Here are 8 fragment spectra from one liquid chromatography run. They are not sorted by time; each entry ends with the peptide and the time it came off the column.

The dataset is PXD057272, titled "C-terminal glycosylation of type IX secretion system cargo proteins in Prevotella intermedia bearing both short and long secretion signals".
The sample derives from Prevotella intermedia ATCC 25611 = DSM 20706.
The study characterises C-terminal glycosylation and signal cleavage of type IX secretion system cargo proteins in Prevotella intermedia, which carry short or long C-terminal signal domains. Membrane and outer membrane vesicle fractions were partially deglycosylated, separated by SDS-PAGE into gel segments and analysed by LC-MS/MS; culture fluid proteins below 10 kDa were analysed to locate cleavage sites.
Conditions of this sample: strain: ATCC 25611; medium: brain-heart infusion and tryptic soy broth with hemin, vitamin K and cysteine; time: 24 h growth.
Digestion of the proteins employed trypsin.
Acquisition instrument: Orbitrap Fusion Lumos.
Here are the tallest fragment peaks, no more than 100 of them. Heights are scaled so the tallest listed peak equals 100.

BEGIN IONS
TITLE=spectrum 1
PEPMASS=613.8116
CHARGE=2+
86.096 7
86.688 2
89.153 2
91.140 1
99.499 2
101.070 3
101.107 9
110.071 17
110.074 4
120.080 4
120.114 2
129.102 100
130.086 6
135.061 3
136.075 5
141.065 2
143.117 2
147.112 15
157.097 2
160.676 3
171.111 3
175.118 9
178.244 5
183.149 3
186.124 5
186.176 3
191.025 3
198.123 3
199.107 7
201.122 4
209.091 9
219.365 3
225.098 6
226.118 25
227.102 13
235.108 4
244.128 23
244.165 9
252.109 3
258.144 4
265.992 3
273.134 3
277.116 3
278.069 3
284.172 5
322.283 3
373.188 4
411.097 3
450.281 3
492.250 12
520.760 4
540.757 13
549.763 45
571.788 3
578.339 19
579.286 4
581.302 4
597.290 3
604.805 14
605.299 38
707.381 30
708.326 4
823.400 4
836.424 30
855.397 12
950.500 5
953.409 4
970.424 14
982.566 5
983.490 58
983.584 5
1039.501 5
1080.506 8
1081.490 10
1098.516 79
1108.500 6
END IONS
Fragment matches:
* 101.070 = immonium Q
* 101.107 = a1+
* 120.080 = immonium F
* 129.102 = y1-H2O+
* 130.086 = y1-NH3+
* 147.112 = y1+
* 226.118 = b2-H2O+
* 227.102 = b2-NH3+
* 244.128 = b2+
* 252.109 = b4-NH3++
* 277.116 = FE internal
* 373.188 = b3-H2O+
* 450.281 = y3+
* 492.250 = y7++
* 540.757 = b8++
* 549.763 = y8++
* 578.339 = y4+
* 604.805 = parent-H2O++
* 605.299 = parent-NH3++
* 707.381 = y5+
* 836.424 = y6+
* 983.490 = y7+
* 1080.506 = b8+
* 1081.490 = y8-NH3+
* 1098.516 = y8+
Best hit: KDFEEQFRK
Match confidence: almost certain
Competing matches: none
Elution time: 22.1 minutes

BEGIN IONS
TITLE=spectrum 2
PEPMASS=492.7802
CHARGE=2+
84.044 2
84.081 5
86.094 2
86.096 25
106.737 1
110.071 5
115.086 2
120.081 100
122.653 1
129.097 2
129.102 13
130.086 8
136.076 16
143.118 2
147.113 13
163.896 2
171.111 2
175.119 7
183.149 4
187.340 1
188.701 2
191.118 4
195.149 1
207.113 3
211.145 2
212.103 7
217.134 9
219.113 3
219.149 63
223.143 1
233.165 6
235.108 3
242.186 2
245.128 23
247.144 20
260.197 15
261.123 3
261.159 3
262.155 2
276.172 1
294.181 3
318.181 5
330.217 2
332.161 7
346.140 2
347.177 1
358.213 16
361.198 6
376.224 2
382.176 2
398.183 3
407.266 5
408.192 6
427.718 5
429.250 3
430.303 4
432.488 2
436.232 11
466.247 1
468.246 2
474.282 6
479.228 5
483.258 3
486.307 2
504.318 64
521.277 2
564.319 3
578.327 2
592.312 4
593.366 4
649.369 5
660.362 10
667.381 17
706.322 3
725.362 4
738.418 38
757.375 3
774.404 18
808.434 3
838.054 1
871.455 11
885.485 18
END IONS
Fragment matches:
* 84.081 = immonium K-NH3
* 86.096 = immonium L/I
* 120.081 = immonium F
* 129.102 = y1-H2O+
* 130.086 = y1-NH3+
* 136.076 = immonium Y
* 147.113 = y1+
* 191.118 = FA-CO internal
* 207.113 = AY-CO internal
* 217.134 = PF-CO internal
* 219.113 = FA internal
* 219.149 = a2+
* 233.165 = FL-CO internal
* 235.108 = AY internal
* 242.186 = y2-H2O+
* 245.128 = PF internal
* 247.144 = b2+
* 260.197 = y2+
* 261.123 = YP internal
* 261.159 = FL internal
* 318.181 = b3+
* 332.161 = AYP internal
* 358.213 = PFL internal
* 361.198 = y6-NH3++
* 382.176 = FAY internal
* 407.266 = y3+
* 408.192 = YPF internal
* 479.228 = FAYP internal
* 486.307 = y4-H2O+
* 504.318 = y4+
* 521.277 = YPFL internal
* 667.381 = y5+
* 725.362 = b6+
* 738.418 = y6+
* 885.485 = y7+
Best hit: VFAYPFLK
Match confidence: almost certain
Competing matches: none
Elution time: 43.6 minutes

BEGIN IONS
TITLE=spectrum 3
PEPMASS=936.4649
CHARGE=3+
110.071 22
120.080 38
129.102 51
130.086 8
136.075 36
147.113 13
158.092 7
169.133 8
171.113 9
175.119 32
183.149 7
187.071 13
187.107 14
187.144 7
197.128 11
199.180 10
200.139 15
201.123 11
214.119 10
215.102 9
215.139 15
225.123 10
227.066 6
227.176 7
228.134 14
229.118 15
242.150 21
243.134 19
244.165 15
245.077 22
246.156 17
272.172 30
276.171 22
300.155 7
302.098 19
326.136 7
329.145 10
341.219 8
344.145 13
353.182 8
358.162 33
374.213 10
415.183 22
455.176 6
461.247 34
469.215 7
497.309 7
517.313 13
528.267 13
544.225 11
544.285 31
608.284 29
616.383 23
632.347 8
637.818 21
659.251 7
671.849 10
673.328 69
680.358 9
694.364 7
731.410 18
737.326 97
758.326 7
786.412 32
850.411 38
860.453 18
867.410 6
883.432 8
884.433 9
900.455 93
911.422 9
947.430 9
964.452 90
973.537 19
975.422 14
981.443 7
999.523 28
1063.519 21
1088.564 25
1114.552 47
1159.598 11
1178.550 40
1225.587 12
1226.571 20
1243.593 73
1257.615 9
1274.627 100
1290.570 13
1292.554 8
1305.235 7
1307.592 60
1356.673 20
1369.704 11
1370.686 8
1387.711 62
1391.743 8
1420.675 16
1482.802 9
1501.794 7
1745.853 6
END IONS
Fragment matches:
* 120.080 = immonium F
* 158.092 = y1-NH3+
* 175.119 = y1+
* 187.071 = DA internal
* 187.107 = VD-CO internal
* 199.180 = LI-CO internal
* 200.139 = QV-CO internal
* 201.123 = LD-CO internal
* 214.119 = VN internal
* 215.102 = VD internal
* 215.139 = EL-CO internal
* 225.123 = EL-H2O internal
* 227.066 = DE-H2O internal
* 227.176 = LI internal
* 228.134 = QV internal
* 229.118 = LD internal
* 242.150 = LQ internal
* 243.134 = EL internal
* 245.077 = DE internal
* 246.156 = y2+
* 276.171 = b2+
* 300.155 = LDA internal
* 302.098 = DAD internal
* 326.136 = VDE-H2O internal
* 329.145 = DVN internal
* 341.219 = LQV internal
* 344.145 = VDE internal
* 358.162 = DEL internal
* 374.213 = y3+
* 415.183 = LDAD internal
* 461.247 = y4+
* 517.313 = b4+
* 544.285 = y5-CH4SO+
* 608.284 = y5+
* 616.383 = b5+
* 637.818 = b11++
* 673.328 = y6-CH4SO+
* 694.364 = b12++
* 731.410 = b6+
* 737.326 = y6+
* 786.412 = y7-CH4SO+
* 850.411 = y7+
* 860.453 = b7+
* 900.455 = y8-CH4SO+
* 947.430 = y8-NH3+
* 964.452 = y8+
* 973.537 = b8+
* 999.523 = y9-CH4SO+
* 1063.519 = y9+
* 1088.564 = b9+
* 1114.552 = y10-CH4SO+
* 1159.598 = b10+
* 1178.550 = y10+
* 1243.593 = y11-CH4SO+
* 1274.627 = b11+
* 1290.570 = y11-NH3+
* 1307.592 = y11+
* 1356.673 = y12-CH4SO+
* 1369.704 = b12-H2O+
* 1370.686 = b12-NH3+
* 1387.711 = b12+
* 1420.675 = y12+
Best hit: FKLQVDELDADLIEDVNIEM[Oxidation]SQAR
Match confidence: almost certain
Competing matches: none
Elution time: 52.1 minutes

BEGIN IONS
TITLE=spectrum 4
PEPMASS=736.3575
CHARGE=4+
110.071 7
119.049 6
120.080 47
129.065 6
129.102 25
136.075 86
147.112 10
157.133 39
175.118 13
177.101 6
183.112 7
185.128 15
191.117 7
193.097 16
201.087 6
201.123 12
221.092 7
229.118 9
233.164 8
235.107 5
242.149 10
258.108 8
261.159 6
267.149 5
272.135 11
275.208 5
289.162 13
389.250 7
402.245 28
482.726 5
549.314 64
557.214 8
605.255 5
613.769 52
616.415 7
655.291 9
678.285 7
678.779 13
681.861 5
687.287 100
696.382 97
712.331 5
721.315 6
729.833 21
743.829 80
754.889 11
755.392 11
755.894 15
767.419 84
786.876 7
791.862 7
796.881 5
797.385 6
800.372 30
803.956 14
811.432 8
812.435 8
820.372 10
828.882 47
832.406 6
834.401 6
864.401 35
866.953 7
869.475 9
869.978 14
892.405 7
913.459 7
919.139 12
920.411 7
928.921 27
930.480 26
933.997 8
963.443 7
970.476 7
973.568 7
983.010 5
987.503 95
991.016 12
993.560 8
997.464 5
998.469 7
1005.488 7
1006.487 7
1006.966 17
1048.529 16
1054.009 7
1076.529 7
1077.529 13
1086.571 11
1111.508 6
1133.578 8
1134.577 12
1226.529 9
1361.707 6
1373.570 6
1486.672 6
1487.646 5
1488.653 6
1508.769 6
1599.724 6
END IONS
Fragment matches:
* 110.071 = immonium H
* 120.080 = immonium F
* 129.065 = GA internal
* 136.075 = immonium Y
* 175.118 = y1+
* 193.097 = GY-CO internal
* 201.087 = AE internal
* 201.123 = EV-CO internal
* 221.092 = GY internal
* 229.118 = EV internal
* 233.164 = a2+
* 235.107 = YA internal
* 242.149 = LGA internal
* 258.108 = GAE internal
* 261.159 = b2+
* 272.135 = y2-NH3+
* 289.162 = y2+
* 402.245 = y3+
* 549.314 = y4+
* 605.255 = b10-NH3++
* 613.769 = b10++
* 678.285 = b11-H2O++
* 678.779 = b11-NH3++
* 687.287 = b11++
* 696.382 = y5+
* 743.829 = b12++
* 767.419 = y6+
* 791.862 = b13-NH3++
* 800.372 = b13++
* 820.372 = b14-NH3++
* 828.882 = b14++
* 834.401 = b7+
* 864.401 = b15++
* 913.459 = y7-NH3+
* 920.411 = b16-NH3++
* 928.921 = b16++
* 930.480 = y7+
* 970.476 = y8-NH3+
* 987.503 = y8+
* 997.464 = b8+
* 998.469 = b8+ isotope
* 1006.966 = b18++
* 1086.571 = y9+
* 1111.508 = b9+
* 1226.529 = b10+
* 1373.570 = b11+
* 1599.724 = b13+
Best hit: FLHANHNYNDM[Oxidation]LLGAEVGYAFFINR
Match confidence: almost certain
Competing matches: none
Elution time: 47.4 minutes

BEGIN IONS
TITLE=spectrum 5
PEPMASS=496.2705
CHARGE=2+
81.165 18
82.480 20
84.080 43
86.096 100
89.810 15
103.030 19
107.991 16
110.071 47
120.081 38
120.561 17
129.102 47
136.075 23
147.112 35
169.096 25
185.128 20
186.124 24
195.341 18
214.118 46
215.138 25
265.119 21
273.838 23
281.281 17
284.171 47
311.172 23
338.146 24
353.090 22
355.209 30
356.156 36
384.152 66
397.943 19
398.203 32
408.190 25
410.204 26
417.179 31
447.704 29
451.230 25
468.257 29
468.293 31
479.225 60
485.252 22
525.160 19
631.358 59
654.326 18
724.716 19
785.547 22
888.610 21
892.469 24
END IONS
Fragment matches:
* 84.080 = immonium K-NH3
* 86.096 = immonium L/I
* 110.071 = immonium H
* 120.081 = immonium F
* 129.102 = y1-H2O+
* 136.075 = immonium Y
* 147.112 = y1+
* 186.124 = a2+
* 214.118 = b2+
* 284.171 = y2+
* 355.209 = y3+
* 468.293 = y4+
* 485.252 = YIAH internal
* 631.358 = y5+
* 892.469 = y7+
Best hit: VNFYIAHK
Match confidence: almost certain
Competing matches: none
Elution time: 26.9 minutes

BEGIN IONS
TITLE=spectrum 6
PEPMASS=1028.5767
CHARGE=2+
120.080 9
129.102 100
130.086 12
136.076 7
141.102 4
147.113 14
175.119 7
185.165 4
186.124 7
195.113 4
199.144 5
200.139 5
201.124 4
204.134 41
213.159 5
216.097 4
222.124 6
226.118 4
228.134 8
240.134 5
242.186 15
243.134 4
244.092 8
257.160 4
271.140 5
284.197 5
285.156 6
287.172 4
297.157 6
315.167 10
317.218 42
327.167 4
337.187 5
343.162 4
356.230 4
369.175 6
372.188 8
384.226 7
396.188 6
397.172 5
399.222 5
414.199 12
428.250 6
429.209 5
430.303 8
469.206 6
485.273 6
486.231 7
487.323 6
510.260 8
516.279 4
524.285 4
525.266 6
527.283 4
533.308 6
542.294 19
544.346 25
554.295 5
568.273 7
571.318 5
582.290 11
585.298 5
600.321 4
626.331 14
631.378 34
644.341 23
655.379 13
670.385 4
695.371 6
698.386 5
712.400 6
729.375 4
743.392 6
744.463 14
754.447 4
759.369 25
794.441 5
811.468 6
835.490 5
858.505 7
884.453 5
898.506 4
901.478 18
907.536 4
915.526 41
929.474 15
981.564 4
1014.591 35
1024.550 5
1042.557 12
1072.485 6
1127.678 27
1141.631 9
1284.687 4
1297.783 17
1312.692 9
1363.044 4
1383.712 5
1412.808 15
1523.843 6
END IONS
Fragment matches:
* 129.102 = y1-H2O+
* 130.086 = y1-NH3+
* 136.076 = immonium Y
* 147.113 = y1+
* 185.165 = IV-CO internal
* 186.124 = y2-H2O+
* 200.139 = NI-CO internal
* 201.124 = IS internal
* 204.134 = y2+
* 213.159 = IV internal
* 216.097 = QD-CO internal
* 228.134 = NI internal
* 242.186 = LK internal
* 244.092 = QD internal
* 257.160 = KQ internal
* 271.140 = VGN internal
* 284.197 = GII internal
* 285.156 = GNI internal
* 297.157 = NIS-H2O internal
* 315.167 = NIS internal
* 317.218 = y3+
* 372.188 = KQD internal
* 384.226 = IVGN internal
* 399.222 = DGII internal
* 414.199 = QDGI internal
* 429.209 = KQDG internal
* 430.303 = y4+
* 485.273 = LKQD internal
* 487.323 = y5+
* 516.279 = b4+
* 533.308 = YLKQ internal
* 544.346 = y6+
* 571.318 = b10++
* 626.331 = b5-H2O+
* 631.378 = y7+
* 644.341 = b5+
* 744.463 = y8+
* 759.369 = b6+
* 858.505 = y9+
* 898.506 = y10-NH3+
* 901.478 = a8+
* 915.526 = y10+
* 929.474 = b8+
* 1014.591 = y11+
* 1024.550 = b9-H2O+
* 1042.557 = b9+
* 1127.678 = y12+
* 1141.631 = b10+
* 1284.687 = a12+
* 1297.783 = y14+
* 1312.692 = b12+
* 1412.808 = y15+
* 1523.843 = y16-NH3+
Best hit: [Gln->pyro-Glu]-QYLKQDGIIVGNISGGILGK
Match confidence: almost certain
Competing matches: none
Elution time: 51.0 minutes

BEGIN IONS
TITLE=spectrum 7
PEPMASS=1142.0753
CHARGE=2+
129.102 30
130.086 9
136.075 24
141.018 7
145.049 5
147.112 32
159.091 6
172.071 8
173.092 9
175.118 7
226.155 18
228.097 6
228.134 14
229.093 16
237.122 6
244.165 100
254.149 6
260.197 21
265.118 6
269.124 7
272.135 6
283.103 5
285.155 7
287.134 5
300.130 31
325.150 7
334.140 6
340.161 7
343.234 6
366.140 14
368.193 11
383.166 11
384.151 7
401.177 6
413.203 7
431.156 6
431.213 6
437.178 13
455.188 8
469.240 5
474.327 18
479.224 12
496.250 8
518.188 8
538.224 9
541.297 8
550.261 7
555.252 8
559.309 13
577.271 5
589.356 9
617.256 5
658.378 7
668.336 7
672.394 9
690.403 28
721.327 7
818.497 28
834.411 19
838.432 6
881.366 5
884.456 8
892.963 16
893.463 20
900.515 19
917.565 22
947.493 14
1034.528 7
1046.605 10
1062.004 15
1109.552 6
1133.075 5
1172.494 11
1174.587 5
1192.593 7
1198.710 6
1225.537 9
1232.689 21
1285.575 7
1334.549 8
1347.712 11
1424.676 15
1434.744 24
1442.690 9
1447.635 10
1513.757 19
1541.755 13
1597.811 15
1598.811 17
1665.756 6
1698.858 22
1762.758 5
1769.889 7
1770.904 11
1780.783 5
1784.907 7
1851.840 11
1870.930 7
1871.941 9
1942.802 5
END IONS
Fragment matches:
* 129.102 = y1-H2O+
* 130.086 = y1-NH3+
* 136.075 = immonium Y
* 147.112 = y1+
* 159.091 = immonium W
* 228.134 = b2+
* 229.093 = NGG internal
* 260.197 = y2+
* 285.155 = b3+
* 287.134 = GGAT internal
* 300.130 = NGGA internal
* 325.150 = b4-NH3+
* 431.156 = DWE internal
* 431.213 = TDTI internal
* 474.327 = y4+
* 496.250 = b6-H2O+
* 518.188 = SDWE internal
* 589.356 = y5+
* 668.336 = b8-H2O+
* 672.394 = y6-H2O+
* 690.403 = y6+
* 818.497 = y7+
* 917.565 = y8+
* 1046.605 = y9+
* 1133.075 = parent-H2O++
* 1232.689 = y10+
* 1347.712 = y11+
* 1434.744 = y12+
* 1447.635 = b14-H2O+
* 1597.811 = y13+
* 1598.811 = y13+ isotope
* 1698.858 = y14+
* 1769.889 = y15+
* 1770.904 = y15+ isotope
* 1870.930 = y16+
* 1871.941 = y16+ isotope
Best hit: INGGATATYSDWEVKTDTIIK
Match confidence: almost certain
Competing matches: none
Elution time: 39.6 minutes

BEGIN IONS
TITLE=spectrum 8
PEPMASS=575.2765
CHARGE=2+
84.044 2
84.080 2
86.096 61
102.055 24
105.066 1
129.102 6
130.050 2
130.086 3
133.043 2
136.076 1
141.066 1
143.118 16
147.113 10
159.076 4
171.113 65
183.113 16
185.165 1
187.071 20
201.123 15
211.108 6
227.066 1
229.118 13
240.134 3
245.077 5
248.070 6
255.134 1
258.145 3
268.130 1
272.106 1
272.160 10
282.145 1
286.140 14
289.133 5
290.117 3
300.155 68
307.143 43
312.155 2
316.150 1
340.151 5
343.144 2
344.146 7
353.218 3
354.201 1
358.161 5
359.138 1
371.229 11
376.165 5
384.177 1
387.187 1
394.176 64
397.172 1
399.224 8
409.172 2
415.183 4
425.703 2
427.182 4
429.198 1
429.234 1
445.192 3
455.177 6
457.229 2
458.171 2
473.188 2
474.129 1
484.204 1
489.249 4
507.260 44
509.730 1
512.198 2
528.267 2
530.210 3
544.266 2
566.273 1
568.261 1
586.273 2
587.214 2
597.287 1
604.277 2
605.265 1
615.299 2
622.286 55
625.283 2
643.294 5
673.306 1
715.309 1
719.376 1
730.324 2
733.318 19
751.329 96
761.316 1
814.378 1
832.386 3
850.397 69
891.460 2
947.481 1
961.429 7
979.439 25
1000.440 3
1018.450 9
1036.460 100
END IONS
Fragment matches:
* 84.044 = immonium E-H2O
* 84.080 = immonium K-NH3
* 86.096 = immonium L/I
* 102.055 = immonium E
* 129.102 = y1-H2O+
* 130.086 = y1-NH3+
* 133.043 = immonium C(cam)
* 143.118 = a2+
* 147.113 = y1+
* 159.076 = GE-CO internal
* 171.113 = b2+
* 183.113 = LS-H2O internal
* 187.071 = GE internal
* 201.123 = LS internal
* 211.108 = EV-H2O internal
* 227.066 = ED-H2O internal
* 229.118 = EV internal
* 245.077 = ED internal
* 248.070 = SC[Carbamidomethyl] internal
* 268.130 = GEV-H2O internal
* 272.160 = a3+
* 282.145 = b3-H2O+
* 286.140 = GEV internal
* 289.133 = y2-H2O+
* 290.117 = y2-NH3+
* 300.155 = b3+
* 307.143 = y2+
* 316.150 = DLS internal
* 340.151 = EVE-H2O internal
* 344.146 = VED internal
* 358.161 = EVE internal
* 371.229 = a4+
* 376.165 = y6++
* 394.176 = y3+
* 399.224 = b4+
* 415.183 = GEVE internal
* 425.703 = y7++
* 445.192 = EDLS internal
* 457.229 = VEDL internal
* 473.188 = EVED internal
* 489.249 = y4-H2O+
* 507.260 = y4+
* 509.730 = y9-H2O++
* 528.267 = b5+
* 566.273 = parent-H2O++
* 604.277 = y5-H2O+
* 605.265 = y5-NH3+
* 615.299 = a6+
* 622.286 = y5+
* 625.283 = b6-H2O+
* 643.294 = b6+
* 733.318 = y6-H2O+
* 751.329 = y6+
* 832.386 = y7-H2O+
* 850.397 = y7+
* 961.429 = y8-H2O+
* 979.439 = y8+
* 1018.450 = y9-H2O+
* 1036.460 = y9+
Best hit: LGEVEDLSC[Carbamidomethyl]K
Match confidence: almost certain
Competing matches: none
Elution time: 28.9 minutes